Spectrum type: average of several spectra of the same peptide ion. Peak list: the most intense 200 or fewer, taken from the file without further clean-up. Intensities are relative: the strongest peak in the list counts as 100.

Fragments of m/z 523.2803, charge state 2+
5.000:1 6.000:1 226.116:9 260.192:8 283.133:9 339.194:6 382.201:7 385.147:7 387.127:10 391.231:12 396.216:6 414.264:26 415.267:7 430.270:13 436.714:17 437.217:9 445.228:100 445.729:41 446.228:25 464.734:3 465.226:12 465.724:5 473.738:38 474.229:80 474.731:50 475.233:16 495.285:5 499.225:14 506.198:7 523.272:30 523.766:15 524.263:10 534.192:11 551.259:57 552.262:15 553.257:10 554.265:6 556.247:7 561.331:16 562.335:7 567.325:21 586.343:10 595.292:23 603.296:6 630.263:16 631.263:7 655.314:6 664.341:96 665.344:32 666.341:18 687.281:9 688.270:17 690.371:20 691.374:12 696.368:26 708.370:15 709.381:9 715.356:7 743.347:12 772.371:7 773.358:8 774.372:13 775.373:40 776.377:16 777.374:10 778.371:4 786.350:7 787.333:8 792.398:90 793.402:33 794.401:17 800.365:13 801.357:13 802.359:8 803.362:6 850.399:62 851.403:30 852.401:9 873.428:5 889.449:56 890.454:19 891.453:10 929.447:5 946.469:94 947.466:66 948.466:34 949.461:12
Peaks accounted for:
mz,ion
226.116,int. PQ
260.192,y2
283.133,int. GPQ
339.194,int. PQI
382.201,b4
391.231,y3
396.216,int. GPQI
436.714,y7-NH3^2
437.217,y7-NH3^2 isotope
445.228,y7^2
445.729,y7^2 isotope
446.228,y7^2 2nd isotope
465.226,y8-NH3^2
465.724,y8-NH3^2 isotope
473.738,y8^2
495.285,b5
499.225,int. PQIC(cam)
523.272,p^2
523.766,p^2 isotope
524.263,p^2 2nd isotope
551.259,y4
552.262,y4 isotope
553.257,y4 2nd isotope
554.265,y4 3rd isotope
630.263,int. PQIC(cam)M
631.263,int. PQIC(cam)M isotope
655.314,b6
664.341,y5
665.344,y5 isotope
666.341,y5 2nd isotope
743.347,int. PQIC(cam)ML
775.373,y6-NH3
776.377,y6-NH3 isotope
777.374,y6-NH3 2nd isotope
778.371,y6-NH3 3rd isotope
786.350,b7
792.398,y6
793.402,y6 isotope
794.401,y6 2nd isotope
889.449,y7
890.454,y7 isotope
891.453,y7 2nd isotope
929.447,y8-NH3
946.469,y8
947.466,y8 isotope
948.466,y8 2nd isotope
949.461,y8 3rd isotope
Proposed peptides:
1. VGPQIC(cam)MLK	confident
Molecular formula: C45H80N12O12S2
Monoisotopic mass: 1044.5460 Da
Cleavages seen: 7 of 8
Stretches of unproven order: L8-K9

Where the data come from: Sample from Zea mays. Precursor fragmentation: CID.